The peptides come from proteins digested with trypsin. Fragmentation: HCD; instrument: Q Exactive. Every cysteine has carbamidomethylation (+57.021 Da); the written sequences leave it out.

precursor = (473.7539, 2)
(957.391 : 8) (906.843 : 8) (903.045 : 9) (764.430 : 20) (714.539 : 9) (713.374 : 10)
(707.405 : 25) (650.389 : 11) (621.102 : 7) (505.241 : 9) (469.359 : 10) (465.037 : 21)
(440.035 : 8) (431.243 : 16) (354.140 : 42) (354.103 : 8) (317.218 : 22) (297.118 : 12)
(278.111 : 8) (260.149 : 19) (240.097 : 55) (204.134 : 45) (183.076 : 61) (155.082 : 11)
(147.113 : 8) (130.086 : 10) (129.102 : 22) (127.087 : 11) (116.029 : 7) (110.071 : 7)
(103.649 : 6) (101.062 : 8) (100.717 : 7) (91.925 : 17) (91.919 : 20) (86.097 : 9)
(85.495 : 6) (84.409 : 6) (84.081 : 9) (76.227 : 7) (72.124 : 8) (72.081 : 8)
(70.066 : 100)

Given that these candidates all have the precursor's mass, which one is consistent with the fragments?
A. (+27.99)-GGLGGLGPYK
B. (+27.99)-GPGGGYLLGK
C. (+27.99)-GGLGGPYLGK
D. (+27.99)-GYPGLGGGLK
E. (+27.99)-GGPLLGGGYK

Result: B, (+27.99)-GPGGGYLLGK.

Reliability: very likely
Assignments: immonium P = 70.066 | b2 = 183.076 | b3 = 240.097 | y2 = 204.134 | b5 = 354.140 | y7 = 707.405 | y3 = 317.218 | y1-H2O = 129.102 | y8 = 764.430 | y9++ = 431.243 | b4 = 297.118 | y6 = 650.389 | a2 = 155.082 | y1-NH3 = 130.086 | immonium K-NH3 = 84.081 | immonium L/I = 86.097 | internal GGY = 278.111 | y1 = 147.113